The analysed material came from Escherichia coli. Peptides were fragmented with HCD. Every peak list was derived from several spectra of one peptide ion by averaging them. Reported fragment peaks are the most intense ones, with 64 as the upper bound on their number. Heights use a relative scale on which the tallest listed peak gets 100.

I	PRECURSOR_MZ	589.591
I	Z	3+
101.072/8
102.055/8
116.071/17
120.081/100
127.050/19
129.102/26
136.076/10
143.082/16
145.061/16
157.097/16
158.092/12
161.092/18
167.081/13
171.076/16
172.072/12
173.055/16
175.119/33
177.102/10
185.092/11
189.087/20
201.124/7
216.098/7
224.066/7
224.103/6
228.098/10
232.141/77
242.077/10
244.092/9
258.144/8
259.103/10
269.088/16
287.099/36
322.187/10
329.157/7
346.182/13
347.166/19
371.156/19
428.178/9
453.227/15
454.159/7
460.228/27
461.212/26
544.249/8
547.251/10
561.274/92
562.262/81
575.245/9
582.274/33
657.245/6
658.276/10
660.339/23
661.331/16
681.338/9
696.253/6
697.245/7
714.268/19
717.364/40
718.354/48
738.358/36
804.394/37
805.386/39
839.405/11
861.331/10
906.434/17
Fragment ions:
| m/z | ion |
|---|---|
| 175.119 | y1+ +R |
| 232.141 | y2+ +G |
| 347.166 | y3+ +N(+0.98) |
| 461.212 | y4+ +N |
| 562.262 | y5+ +T |
| 661.331 | y6+ +V |
| 718.354 | y7+ +G |
| 805.386 | y8+ +S |
| 906.434 | y9+ +T |
| 173.055 | b2+ +N(+0.98)G |
| 287.099 | b3+ +N |
| 657.245 | b7+ |
| 714.268 | b8+ +G |
| 861.331 | b9+ +F |
| 158.092 | y1-NH3+ |
| 329.157 | y3-H2O+ |
| 544.249 | y5-H2O+ |
| 547.251 | y11-NH3++ |
| 269.088 | b3-H2O+ |
| 454.159 | b5-NH3+ |
| 696.253 | b8-H2O+ |
| 697.245 | b8-NH3+ |
| 145.061 | a2+ |
| 259.103 | a3+ |
| 129.102 | int. GV-CO |
| 157.097 | int. GV |
| 161.092 | int. TS-CO |
| 167.081 | int. PS-H2O |
| 171.076 | int. TS-H2O |
| 172.072 | int. GN |
| 185.092 | int. PS |
| 189.087 | int. TS |
| 201.124 | int. VT |
| 216.098 | int. TN |
| 244.092 | int. GEG |
| 258.144 | int. GVT |
| 371.156 | int. PSGE |
| 428.178 | int. PSGEG |
| 575.245 | int. PSGEGF |
| 102.055 | E immonium |
| 120.081 | F immonium |
Suggested sequence: N(+0.98)GNPSGEGFTSGVTNN(+0.98)GR - likely, 65% / N(+0.98)GNPSGEGFTSGVTN(+0.98)NGR - unlikely, 15% / NGN(+0.98)PSGEGFTSGVTNN(+0.98)GR - unlikely, 15%
Organism: Escherichia coli